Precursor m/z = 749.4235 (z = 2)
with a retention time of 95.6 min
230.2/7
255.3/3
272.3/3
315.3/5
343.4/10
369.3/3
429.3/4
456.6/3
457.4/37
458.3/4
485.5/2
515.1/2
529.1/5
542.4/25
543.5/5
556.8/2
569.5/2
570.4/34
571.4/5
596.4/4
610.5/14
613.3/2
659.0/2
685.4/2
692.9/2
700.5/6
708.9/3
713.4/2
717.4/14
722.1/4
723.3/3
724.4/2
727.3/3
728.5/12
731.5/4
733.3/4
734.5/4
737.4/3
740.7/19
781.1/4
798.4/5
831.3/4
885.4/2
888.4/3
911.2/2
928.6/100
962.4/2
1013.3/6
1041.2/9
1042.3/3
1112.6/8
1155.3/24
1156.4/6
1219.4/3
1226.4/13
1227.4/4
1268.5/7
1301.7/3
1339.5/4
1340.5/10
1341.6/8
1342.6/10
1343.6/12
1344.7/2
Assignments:
272.3	y2+
613.3	y5+
700.5	y6+
831.3	y7+
928.6	y8+
1041.2	y9+
1155.3	y10+
343.4	b1+
457.4	b2+
570.4	b3+
798.4	b5+
885.4	b6+
1112.6	b8+
1226.4	b9+
255.3	y2-NH3+
369.3	y3-NH3+
596.4	y5-NH3+
315.3	a1+
429.3	a2+
542.4	a3+
740.7	p-H2O++
458.3	b2+ M+1
571.4	b3+ M+1
1042.3	y9+ M+1
1156.4	y10+ M+1
1227.4	b9+ M+1
Proposed peptide: [TMT6plex]-LNIPMSQVNPR (99%)
Modified residues: a TMT 6/10/11-plex tag on the N-terminus; Chemical formula: C62[13C]4H113N18[15N]O18S; Precursor error: -0.8 ppm; Intensity explained: 65%; From protein: Sodium/potassium-transporting ATPase subunit alpha-2 (ATP1A2, P50993); Organism: Homo sapiens; Observed mass: 1496.832 Da

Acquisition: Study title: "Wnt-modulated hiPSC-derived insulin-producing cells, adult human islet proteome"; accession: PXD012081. Origin (species): Homo sapiens. The sample: run type: fraction series; material: hiPSC-derived pancreatic endocrine cells and adult pancreatic islets (mixed in TMT pool); extract: basic pH reversed-phase peptide fraction. Proteolytic enzyme: trypsin. The instrument in this experiment was Orbitrap Fusion; ions were fragmented by CID. MS2 resolution: low (0.5 m/z tolerance).